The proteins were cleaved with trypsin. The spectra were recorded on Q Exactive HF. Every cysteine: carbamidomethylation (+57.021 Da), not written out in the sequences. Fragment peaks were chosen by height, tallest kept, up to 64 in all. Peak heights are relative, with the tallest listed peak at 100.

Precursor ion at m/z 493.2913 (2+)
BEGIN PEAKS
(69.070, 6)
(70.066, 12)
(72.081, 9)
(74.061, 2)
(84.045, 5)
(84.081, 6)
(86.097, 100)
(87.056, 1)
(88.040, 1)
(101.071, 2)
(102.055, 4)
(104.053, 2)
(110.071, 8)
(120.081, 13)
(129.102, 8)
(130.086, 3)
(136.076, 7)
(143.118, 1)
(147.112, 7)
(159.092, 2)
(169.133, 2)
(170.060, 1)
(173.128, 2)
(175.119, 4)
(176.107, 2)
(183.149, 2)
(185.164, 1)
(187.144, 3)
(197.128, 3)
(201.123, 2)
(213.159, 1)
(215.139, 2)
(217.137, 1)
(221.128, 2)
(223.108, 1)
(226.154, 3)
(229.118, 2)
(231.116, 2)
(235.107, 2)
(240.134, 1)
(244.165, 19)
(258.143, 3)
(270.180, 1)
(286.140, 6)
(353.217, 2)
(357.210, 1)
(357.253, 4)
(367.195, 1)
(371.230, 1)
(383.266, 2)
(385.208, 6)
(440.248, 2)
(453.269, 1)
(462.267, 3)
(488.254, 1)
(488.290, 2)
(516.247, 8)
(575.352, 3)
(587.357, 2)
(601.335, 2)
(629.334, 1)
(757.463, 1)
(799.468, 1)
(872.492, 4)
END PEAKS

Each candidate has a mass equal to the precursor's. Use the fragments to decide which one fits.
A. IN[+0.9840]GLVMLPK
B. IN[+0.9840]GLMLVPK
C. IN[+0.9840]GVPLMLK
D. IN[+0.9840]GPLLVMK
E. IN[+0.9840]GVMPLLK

Candidate A: IN[+0.9840]GLVMLPK.

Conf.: very high
Fragment ions:
70.066  imm. P
72.081  imm. V
84.081  imm. K-NH3
86.097  imm. L/I
104.053  imm. M
129.102  y1-H2O
130.086  y1-NH3
147.112  y1
185.164  internal-LV-CO
201.123  a2
213.159  internal-LV
226.154  y2-H2O
229.118  b2
231.116  internal-VM
244.165  y2
258.143  a3
270.180  internal-GLV
286.140  b3
357.253  y3
385.208  internal-N[+0.9840]GLV
488.290  y4
587.357  y5
601.335  a6
629.334  b6
757.463  y7
872.492  y8